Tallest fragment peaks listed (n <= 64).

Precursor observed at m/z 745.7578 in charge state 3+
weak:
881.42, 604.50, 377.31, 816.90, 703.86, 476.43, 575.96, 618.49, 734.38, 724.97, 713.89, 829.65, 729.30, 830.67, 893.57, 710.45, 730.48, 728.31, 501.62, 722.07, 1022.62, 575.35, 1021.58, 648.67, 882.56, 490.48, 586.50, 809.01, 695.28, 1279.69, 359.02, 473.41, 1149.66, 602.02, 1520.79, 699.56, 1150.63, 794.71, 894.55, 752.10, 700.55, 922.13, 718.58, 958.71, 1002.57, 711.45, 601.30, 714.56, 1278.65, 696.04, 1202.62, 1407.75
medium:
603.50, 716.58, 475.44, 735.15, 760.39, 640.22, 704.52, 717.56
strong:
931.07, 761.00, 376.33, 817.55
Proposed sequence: (+229.16)-FLQQM(+15.99)QQEQIIQVK(+229.16)
How sure: very strong
Modifications: a TMT 6/10/11-plex tag on the N-terminus, oxidation on M5 and a TMT 6/10/11-plex tag on K14
Monoisotopic mass: 2234.2499 Da
Mass error: +0.8 ppm
Bond coverage: 11 of 13
From protein: Eukaryotic translation initiation factor 2D (EIF2D, P41214)
Precursor neutral mass: 2234.252 Da
Order taken from the database: F1-L2, Q4-M5
Labelled peaks:
| m/z | ion |
|---|---|
| 359.02 | y4²⁺ |
| 376.33 | y1 |
| 475.44 | y2 |
| 476.43 | y2 13C |
| 490.48 | b2 |
| 575.35 | b7²⁺ |
| 586.50 | y3-NH3 |
| 603.50 | y3 |
| 604.50 | y3 13C |
| 618.49 | b3 |
| 640.22 | b8²⁺ |
| 699.56 | y4-NH3 |
| 703.86 | b9²⁺ |
| 716.58 | y4 |
| 717.56 | y4 13C |
| 760.39 | b10²⁺ |
| 829.65 | y5 |
| 881.42 | b12²⁺ |
| 893.57 | b5 |
| 894.55 | b5 13C |
| 1021.58 | b6 |
| 1149.66 | b7 |
| 1278.65 | b8 |

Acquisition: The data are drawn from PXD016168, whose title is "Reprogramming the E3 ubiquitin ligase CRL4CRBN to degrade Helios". Origin (species): Homo sapiens. The sample: run type: fraction series; strain: Jurkat; material: cells; health: T-cell acute lymphoblastic leukemia cell line; time: 4 hours; tmt channels: vehicle (DMSO) x3, ALV1 1 µM, ALV2 1 µM; fraction: 10. Proteolysis was carried out with trypsin. Instrument: Orbitrap Fusion Lumos; fragmentation: CID. Fragment tolerance: 0.5 m/z.